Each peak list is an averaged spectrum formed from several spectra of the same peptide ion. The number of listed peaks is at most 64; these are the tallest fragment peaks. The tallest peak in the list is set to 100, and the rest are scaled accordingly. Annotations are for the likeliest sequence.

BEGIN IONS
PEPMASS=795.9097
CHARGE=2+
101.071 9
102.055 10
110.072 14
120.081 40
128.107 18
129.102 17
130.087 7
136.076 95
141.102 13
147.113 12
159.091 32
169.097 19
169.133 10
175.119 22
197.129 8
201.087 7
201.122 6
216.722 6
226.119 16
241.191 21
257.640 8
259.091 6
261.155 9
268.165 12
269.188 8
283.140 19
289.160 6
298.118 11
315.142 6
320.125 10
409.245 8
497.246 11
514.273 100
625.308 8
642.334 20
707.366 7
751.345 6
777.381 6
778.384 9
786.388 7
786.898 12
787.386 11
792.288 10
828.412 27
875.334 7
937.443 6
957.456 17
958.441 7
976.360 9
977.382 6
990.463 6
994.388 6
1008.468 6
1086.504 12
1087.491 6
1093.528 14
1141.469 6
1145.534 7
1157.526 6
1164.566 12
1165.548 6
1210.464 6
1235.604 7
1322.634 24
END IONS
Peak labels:
  175.119 y1 +R
  1093.528 y9
  1164.566 y10 +A
  1235.604 y11 +A
  1322.634 y12 +S
  269.188 b2 +[Acetyl]-II
  409.245 b4-H2O
  128.107 a1
  241.191 a2
  102.055 imm E
  120.081 imm F
First choice: [Acetyl]-IISAAGNFDVKEER
Conf.: 0.90
Molecular formula: C69H111N19O24
Calculated mass: 1589.8049 Da
Matched intensity: 20%
Cleavages seen: 5 of 13

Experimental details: Organism(s): Escherichia coli. Fragmentation technique: HCD.